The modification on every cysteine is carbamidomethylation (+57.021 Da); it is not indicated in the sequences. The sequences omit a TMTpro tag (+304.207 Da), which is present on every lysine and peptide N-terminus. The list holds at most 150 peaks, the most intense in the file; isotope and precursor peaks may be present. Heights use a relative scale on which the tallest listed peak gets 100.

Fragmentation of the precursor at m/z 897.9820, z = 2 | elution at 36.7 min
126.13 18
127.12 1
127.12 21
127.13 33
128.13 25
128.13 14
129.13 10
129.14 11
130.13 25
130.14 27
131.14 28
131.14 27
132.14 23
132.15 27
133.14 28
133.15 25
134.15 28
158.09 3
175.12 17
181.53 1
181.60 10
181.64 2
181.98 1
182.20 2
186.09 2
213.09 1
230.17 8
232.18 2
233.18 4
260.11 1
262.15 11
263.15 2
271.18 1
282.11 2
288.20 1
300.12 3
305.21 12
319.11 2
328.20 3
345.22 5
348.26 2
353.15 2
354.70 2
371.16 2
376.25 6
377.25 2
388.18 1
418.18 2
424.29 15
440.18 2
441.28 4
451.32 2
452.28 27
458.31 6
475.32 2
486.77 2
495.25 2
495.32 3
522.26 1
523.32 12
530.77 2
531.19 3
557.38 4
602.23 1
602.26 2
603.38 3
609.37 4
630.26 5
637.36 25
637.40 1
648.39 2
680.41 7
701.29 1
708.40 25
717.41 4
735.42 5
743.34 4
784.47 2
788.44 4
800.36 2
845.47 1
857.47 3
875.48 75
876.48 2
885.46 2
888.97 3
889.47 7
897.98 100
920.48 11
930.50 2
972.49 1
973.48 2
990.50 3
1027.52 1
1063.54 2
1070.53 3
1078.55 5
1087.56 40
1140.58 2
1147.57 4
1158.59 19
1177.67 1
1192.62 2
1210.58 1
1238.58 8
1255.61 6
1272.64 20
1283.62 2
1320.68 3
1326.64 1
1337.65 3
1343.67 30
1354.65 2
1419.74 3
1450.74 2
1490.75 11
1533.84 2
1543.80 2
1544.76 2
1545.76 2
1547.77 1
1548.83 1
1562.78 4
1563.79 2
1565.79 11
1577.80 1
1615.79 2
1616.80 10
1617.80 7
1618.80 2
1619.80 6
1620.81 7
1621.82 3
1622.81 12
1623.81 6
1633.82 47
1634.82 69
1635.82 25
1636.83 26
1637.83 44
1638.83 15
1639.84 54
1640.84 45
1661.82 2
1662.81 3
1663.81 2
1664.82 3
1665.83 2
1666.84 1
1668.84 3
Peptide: FANAPDSACVIGLR, 99%
Modified residues: only the fixed ones
Chemical formula: C72[13C]7H128N20[15N]2O23S
Monoisotopic mass: 1793.9419 Da
Error: +4.2 ppm
Matched intensity: 63%
Cleavages seen: 13 of 13
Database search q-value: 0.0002
Protein match: ATP-dependent 6-phosphofructokinase, liver type (Pfkl, P12382)
Residues: 700-713
Protein's organism: Mus musculus
Precursor neutral mass: 1793.949 Da
Residues the ladder does not order: none
Annotated peaks: [(897.98, "precursor++"), (875.48, "y8+"), (1087.56, "y10+"), (127.13, "reporter ion"), (1343.67, "y13+"), (131.14, "reporter ion"), (134.15, "reporter ion"), (133.14, "reporter ion"), (131.14, "reporter ion"), (130.14, "reporter ion"), (132.15, "reporter ion"), (452.28, "b1+"), (133.15, "reporter ion"), (130.13, "reporter ion"), (637.36, "b3+"), (708.40, "b4+"), (128.13, "reporter ion"), (132.14, "reporter ion"), (127.12, "reporter ion"), (1272.64, "y12+"), (1158.59, "y11+"), (126.13, "reporter ion"), (175.12, "y1+"), (424.29, "a1+"), (128.13, "reporter ion"), (523.32, "b2+"), (305.21, "tag ion"), (920.48, "b6+"), (129.14, "reporter ion"), (129.13, "reporter ion"), (1238.58, "b9+"), (889.47, "precursor-NH3++"), (680.41, "a4+"), (1255.61, "y12-NH3+"), (458.31, "y4+"), (630.26, "PDSACV internal"), (345.22, "y3+"), (1078.55, "b8+"), (609.37, "a3+"), (717.41, "y6+"), (557.38, "y5+"), (788.44, "y7+"), (441.28, "y4-NH3+"), (531.19, "PDSAC internal"), (158.09, "y1-NH3+"), (857.47, "y8-H2O+"), (328.20, "y3-NH3+"), (990.50, "y9+"), (888.97, "precursor-H2O++"), (1337.65, "b10+"), (1070.53, "y10-NH3+"), (495.32, "a2+"), (300.12, "PDS internal"), (282.11, "PDS-H2O internal"), (319.11, "SAC internal"), (973.48, "y9-NH3+"), (1140.58, "y11-H2O+"), (418.18, "SACV internal"), (1450.74, "b11+"), (186.09, "AN internal"), (876.48, "y8+ M+1"), (371.16, "APDS internal"), (288.20, "y2+"), (1210.58, "a9+"), (127.12, "reporter ion"), (260.11, "CV internal"), (972.49, "y9-H2O+"), (1326.64, "y13-NH3+"), (271.18, "y2-NH3+"), (213.09, "PD internal")]

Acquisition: The sample was obtained from Mus musculus. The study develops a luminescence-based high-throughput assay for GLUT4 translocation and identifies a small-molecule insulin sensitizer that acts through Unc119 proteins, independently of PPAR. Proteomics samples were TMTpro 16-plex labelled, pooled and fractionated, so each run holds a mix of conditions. Sample conditions: multiplex: pooled TMTpro-16plex channels of mixed experimental conditions. Enzymatic digestion was performed using trypsin. Run on Orbitrap Eclipse, fragmented with HCD.